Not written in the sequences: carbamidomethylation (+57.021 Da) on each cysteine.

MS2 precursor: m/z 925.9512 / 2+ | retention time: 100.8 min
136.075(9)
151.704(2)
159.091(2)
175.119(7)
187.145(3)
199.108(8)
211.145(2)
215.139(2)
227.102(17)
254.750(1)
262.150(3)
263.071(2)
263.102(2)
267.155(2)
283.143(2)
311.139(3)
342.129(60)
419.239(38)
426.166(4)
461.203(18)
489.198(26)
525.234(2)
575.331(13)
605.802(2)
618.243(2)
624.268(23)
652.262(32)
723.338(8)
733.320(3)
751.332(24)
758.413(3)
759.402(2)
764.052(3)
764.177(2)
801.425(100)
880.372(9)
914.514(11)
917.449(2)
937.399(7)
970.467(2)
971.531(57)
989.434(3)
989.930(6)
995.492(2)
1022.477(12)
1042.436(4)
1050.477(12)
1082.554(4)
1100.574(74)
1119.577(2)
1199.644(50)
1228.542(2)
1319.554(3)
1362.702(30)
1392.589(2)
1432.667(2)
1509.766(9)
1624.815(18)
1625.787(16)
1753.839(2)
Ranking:
1. PEDFYVEGLPEGVPFR - 0.99
Molecular formula: C87H123N19O26
Theoretical neutral mass: 1849.8887 Da
Precursor mass error: -0.4 ppm
Backbone bonds with an ion: 12 of 15
Fragment annotation:
136.075(9) Imm-Y
151.704(2) none
159.091(2) none
175.119(7) y1
187.145(3) none
199.108(8) a2
211.145(2) internal LP
215.139(2) none
227.102(17) b2
254.750(1) none
262.150(3) none
263.071(2) none
263.102(2) internal DF
267.155(2) none
283.143(2) internal FY-CO
311.139(3) internal FY
342.129(60) b3
419.239(38) y3
426.166(4) internal DFY
461.203(18) a4
489.198(26) b4
525.234(2) internal DFYV
575.331(13) y5
605.802(2) none
618.243(2) none
624.268(23) a5
652.262(32) b5
723.338(8) a6
733.320(3) b6-H2O
751.332(24) b6
758.413(3) none
759.402(2) none
764.052(3) none
764.177(2) none
801.425(100) y7
880.372(9) b7
914.514(11) y8
917.449(2) precursor-NH3^2
937.399(7) b8
970.467(2) none
971.531(57) y9
989.434(3) none
989.930(6) none
995.492(2) none
1022.477(12) a9
1042.436(4) none
1050.477(12) b9
1082.554(4) y10-H2O
1100.574(74) y10
1119.577(2) none
1199.644(50) y11
1228.542(2) none
1319.554(3) none
1362.702(30) y12
1392.589(2) none
1432.667(2) b13
1509.766(9) y13
1624.815(18) y14
1625.787(16) none
1753.839(2) y15

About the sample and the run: Material from Homo sapiens was analysed. Conditions of this sample: strain: U2OS; treatment: untreated; time: 0 h; extract: His10-SUMO-2 conjugate purification (denaturing). Precursors were fragmented using HCD.